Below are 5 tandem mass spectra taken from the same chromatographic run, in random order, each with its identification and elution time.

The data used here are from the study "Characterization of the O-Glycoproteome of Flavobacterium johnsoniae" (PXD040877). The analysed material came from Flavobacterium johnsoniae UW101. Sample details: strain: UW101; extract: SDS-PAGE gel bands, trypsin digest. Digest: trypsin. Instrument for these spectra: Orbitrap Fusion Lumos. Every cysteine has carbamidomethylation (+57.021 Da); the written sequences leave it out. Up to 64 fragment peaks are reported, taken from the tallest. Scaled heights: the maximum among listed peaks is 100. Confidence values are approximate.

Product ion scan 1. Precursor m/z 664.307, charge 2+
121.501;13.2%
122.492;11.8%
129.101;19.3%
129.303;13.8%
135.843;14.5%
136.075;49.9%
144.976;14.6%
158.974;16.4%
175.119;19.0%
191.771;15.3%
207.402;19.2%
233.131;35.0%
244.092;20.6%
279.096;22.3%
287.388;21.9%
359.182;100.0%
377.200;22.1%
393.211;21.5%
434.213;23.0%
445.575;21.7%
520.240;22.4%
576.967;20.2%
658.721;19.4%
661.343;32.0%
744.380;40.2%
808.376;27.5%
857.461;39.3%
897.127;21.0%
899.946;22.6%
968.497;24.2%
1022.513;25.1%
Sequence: YDQLM(ox)NLGW(ox)R
Estimated confidence: 90%
Fragment assignments: 136.075 [imm(Y)]; 175.119 [y1]; 279.096 [b2]; 359.182 [y2-H2O]; 377.200 [y2]; 434.213 [y3]; 520.240 [b4]; 661.343 [y5]; 744.380 [y6-CH4SO]; 808.376 [y6]; 857.461 [y7-CH4SO]
Eluted at 35.8 min

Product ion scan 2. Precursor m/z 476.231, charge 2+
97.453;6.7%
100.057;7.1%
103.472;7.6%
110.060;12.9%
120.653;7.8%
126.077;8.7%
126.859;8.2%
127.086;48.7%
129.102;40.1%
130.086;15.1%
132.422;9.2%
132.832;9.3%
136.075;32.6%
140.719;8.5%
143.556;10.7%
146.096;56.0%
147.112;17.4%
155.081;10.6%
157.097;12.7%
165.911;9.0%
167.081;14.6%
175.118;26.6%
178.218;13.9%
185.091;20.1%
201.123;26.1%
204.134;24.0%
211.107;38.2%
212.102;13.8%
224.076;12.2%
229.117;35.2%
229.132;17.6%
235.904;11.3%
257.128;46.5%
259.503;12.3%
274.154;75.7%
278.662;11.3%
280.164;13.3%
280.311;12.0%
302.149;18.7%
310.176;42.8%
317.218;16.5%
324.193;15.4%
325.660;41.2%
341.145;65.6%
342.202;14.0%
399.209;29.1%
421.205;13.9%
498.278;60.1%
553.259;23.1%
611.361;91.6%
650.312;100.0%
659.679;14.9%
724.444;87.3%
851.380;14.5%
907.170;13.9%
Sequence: (+26)-QFPNEYK
Estimated confidence: 90%
Fragment assignments: 127.086 [a1]; 129.102 [y1-H2O]; 130.086 [y1-NH3]; 136.075 [imm(Y)]; 147.112 [y1]; 155.081 [b1]; 274.154 [a2]; 302.149 [b2]; 310.176 [y2]; 325.660 [y5++]; 341.145 [internal PNE]; 421.205 [y3-H2O]; 553.259 [y4]; 650.312 [y5]
Eluted at 28.8 min

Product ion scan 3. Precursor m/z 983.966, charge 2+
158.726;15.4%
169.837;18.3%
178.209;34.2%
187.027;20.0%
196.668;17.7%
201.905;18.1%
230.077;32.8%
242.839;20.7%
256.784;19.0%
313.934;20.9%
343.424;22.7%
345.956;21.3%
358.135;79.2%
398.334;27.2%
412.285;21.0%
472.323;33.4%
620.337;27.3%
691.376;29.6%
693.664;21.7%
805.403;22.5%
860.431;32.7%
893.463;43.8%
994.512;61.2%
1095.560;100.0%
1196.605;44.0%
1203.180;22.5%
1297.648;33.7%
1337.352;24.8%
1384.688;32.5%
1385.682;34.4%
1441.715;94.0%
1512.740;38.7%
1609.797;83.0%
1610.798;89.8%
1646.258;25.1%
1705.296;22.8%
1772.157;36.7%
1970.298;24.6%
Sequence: NDQPAGSTTTTTTASGTTVR
Estimated confidence: 99%
Fragment assignments: 230.077 [b2]; 358.135 [b3]; 620.337 [y6]; 691.376 [y7]; 805.403 [y17++]; 860.431 [y18-H2O++]; 893.463 [y9]; 994.512 [y10]; 1095.560 [y11]; 1196.605 [y12]; 1297.648 [y13]; 1384.688 [y14]; 1385.682 [y14 iso1]; 1441.715 [y15]; 1512.740 [y16]; 1609.797 [y17]; 1610.798 [y17 iso1]
Eluted at 23.4 min

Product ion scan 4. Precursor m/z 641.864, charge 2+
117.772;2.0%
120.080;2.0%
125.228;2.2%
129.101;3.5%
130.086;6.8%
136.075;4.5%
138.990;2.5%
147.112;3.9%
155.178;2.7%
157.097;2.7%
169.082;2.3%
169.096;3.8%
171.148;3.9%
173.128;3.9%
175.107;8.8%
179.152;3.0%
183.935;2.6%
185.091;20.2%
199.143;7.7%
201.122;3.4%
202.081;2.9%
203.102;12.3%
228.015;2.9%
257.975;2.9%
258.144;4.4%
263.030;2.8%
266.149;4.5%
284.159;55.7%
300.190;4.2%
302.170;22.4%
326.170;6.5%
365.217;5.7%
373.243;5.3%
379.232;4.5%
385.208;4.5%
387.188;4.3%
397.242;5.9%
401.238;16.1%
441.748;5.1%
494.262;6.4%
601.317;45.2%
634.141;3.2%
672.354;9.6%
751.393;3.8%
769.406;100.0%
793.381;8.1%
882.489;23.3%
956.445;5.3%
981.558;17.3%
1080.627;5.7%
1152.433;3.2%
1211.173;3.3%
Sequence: TTVVLPAPVEEK
Estimated confidence: 99%
Fragment assignments: 129.101 [y1-H2O]; 130.086 [y1-NH3]; 147.112 [y1]; 169.096 [internal PA]; 171.148 [internal VV-CO]; 173.128 [internal TV-CO]; 175.107 [a2]; 185.091 [b2-H2O]; 199.143 [internal VV]; 201.122 [internal TV]; 203.102 [b2]; 258.144 [y2-H2O]; 266.149 [internal PAP]; 284.159 [b3-H2O]; 300.190 [internal TVV]; 302.170 [b3]; 326.170 [internal PVE]; 365.217 [internal PAPV]; 373.243 [a4]; 379.232 [internal LPAP]; 385.208 [y7++]; 387.188 [y3-H2O]; 401.238 [b4]; 441.748 [y8++]; 494.262 [internal PAPVE]; 601.317 [y5]; 672.354 [y6]; 751.393 [y7-H2O]; 769.406 [y7]; 882.489 [y8]; 981.558 [y9]; 1080.627 [y10]
Eluted at 35.4 min

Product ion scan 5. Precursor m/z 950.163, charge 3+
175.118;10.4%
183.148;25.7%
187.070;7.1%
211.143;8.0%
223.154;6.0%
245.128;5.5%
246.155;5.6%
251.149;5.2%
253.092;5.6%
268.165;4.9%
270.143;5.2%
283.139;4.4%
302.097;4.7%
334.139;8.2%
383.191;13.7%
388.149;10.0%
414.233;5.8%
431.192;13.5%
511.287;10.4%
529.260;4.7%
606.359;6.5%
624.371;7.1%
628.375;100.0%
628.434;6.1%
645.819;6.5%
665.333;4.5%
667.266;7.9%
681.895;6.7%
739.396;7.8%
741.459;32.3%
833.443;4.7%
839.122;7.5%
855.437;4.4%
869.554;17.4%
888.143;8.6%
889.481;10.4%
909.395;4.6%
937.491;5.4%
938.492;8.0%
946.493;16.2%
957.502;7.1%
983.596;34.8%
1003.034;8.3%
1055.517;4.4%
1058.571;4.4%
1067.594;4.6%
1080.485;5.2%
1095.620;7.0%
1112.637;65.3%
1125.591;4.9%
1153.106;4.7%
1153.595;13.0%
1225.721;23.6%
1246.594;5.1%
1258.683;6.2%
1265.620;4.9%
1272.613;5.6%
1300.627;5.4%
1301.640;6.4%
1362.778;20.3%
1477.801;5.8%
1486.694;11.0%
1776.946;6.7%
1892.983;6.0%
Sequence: ADFPIGDKLN(deam)GEIDHIENKIPTAIAR
Estimated confidence: 85%
Other candidates: something unlisted - 15%
Fragment assignments: 175.118 [y1]; 183.148 [internal PI-CO]; 187.070 [b2]; 211.143 [internal PI]; 223.154 [internal HI-CO]; 245.128 [internal FP]; 246.155 [y2]; 251.149 [internal HI]; 253.092 [internal DH]; 268.165 [internal PIG]; 270.143 [internal PTA]; 302.097 [internal N(deam)GE]; 334.139 [b3]; 383.191 [internal PIGD]; 414.233 [internal IGDK]; 431.192 [b4]; 511.287 [internal PIGDK]; 624.371 [internal PIGDKL]; 628.375 [y6]; 681.895 [y12++]; 741.459 [y7]; 839.122 [y23+++]; 869.554 [y8]; 888.143 [y24+++]; 937.491 [y17-H2O++]; 946.493 [y17++]; 957.502 [b9]; 983.596 [y9]; 1003.034 [y18++]; 1058.571 [y19-NH3++]; 1095.620 [y10-NH3]; 1112.637 [y10]; 1153.106 [y21++]; 1225.721 [y11]; 1362.778 [y12]; 1477.801 [y13]; 1486.694 [b14]; 1776.946 [y16]
Eluted at 41.9 min